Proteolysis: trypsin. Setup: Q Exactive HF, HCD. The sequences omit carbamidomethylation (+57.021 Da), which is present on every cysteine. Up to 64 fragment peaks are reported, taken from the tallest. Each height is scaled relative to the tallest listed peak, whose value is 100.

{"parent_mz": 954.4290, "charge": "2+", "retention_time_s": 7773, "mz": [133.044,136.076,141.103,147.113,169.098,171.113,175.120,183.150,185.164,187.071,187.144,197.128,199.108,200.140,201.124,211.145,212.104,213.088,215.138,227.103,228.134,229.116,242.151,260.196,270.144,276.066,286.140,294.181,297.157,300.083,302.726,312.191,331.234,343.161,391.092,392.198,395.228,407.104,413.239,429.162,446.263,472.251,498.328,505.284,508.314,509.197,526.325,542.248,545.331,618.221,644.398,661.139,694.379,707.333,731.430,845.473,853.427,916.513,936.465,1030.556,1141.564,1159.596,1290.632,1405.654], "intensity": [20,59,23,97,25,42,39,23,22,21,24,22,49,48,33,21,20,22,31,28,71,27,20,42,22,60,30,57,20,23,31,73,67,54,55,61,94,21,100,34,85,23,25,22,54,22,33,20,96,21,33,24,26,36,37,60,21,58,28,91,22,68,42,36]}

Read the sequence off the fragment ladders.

Neutral precursor mass: 1906.843 Da, from m/z 954.4290 at charge 2+.

Reading from the C-terminal end, the y series starts at water plus a proton (19.018):
y1 147.113: +128.095 = K
y2 260.196: +113.083 = L/I
y3 331.234: +71.038 = A
y4 446.263: +115.029 = D
y5 545.331: +99.068 = V
y6 644.398: +99.067 = V
y7 731.430: +87.032 = S
y8 845.473: +114.043 = N
y9 916.513: +71.040 = A
y10 1030.556: +114.043 = N
y11 1159.596: +129.040 = E
y12 1290.632: +131.036 = M
y13 1405.654: +115.022 = D
Last y ion to whole peptide (MH+): 502.20 = a gap, not read here

From the N-terminus, the b series, with one proton (1.007) as its origin:
b ion 228.134: +227.127 = a mass that would fit A + R, or L/I + N, or Q + V
b ion 343.161: +115.027 = D
b ion 618.221: +275.060 = a mass that would fit C(+57.02) + D

Across the two ladders, b 343.161 to the complement of y 1405.654: 160.04 = C(+57.02)

Together the steps give <gap 227.127>DCDMENANSVVDALK, with each open stretch written as its mass. L stands for leucine or isoleucine, which have the same mass.

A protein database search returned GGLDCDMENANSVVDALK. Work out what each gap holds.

The gap of 227.127 is GGL, calculated 227.127.
Calculated mass 1906.840 Da; observed 1906.843 Da.

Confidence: 0.99
Peak annotations: [(147.113, "y1"), (545.331, "y5"), (1030.556, "y10"), (446.263, "y4"), (228.134, "b3"), (1159.596, "y11"), (331.234, "y3"), (845.473, "y8"), (916.513, "y9"), (391.092, "int(DCD)"), (343.161, "b4"), (200.140, "a3"), (260.196, "y2"), (1290.632, "y12"), (731.430, "y7"), (1405.654, "y13"), (644.398, "y6"), (286.140, "int(GLD)"), (618.221, "b6"), (407.104, "int(CDM)"), (133.044, "imm(C(cam))")]